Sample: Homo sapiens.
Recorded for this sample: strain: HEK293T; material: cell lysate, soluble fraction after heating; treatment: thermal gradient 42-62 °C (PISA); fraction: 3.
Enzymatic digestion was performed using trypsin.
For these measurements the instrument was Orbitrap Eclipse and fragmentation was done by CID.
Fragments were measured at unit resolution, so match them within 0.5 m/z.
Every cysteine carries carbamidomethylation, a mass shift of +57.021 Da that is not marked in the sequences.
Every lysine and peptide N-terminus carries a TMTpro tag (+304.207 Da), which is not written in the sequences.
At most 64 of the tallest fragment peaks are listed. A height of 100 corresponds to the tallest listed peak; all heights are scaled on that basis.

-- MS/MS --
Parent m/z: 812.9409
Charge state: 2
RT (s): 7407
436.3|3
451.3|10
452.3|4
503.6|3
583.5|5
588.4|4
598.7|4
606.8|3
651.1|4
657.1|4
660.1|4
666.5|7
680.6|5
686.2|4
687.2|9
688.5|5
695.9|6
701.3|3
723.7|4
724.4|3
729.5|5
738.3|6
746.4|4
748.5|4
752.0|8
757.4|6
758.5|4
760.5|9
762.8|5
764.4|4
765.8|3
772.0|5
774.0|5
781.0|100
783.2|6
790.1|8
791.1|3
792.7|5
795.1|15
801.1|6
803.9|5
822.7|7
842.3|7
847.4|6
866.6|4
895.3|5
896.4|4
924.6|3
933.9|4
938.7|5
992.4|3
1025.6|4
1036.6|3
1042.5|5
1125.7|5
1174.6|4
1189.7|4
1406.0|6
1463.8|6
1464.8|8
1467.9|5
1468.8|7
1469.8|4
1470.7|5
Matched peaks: 436.3 -> b1, 451.3 -> y1, 452.3 -> y1 M+1, 729.5 -> y3, 783.2 -> b4, 842.3 -> y4, 1025.6 -> y6-NH3, 1042.5 -> y6, 1174.6 -> b7, 1189.7 -> y7
First choice: MFAEIMM[+15.9949]K
Confidence in the match: 80%
Lower-ranked matches: MFAEIM[+15.9949]MK - 10%
Measured neutral mass: 1623.867 Da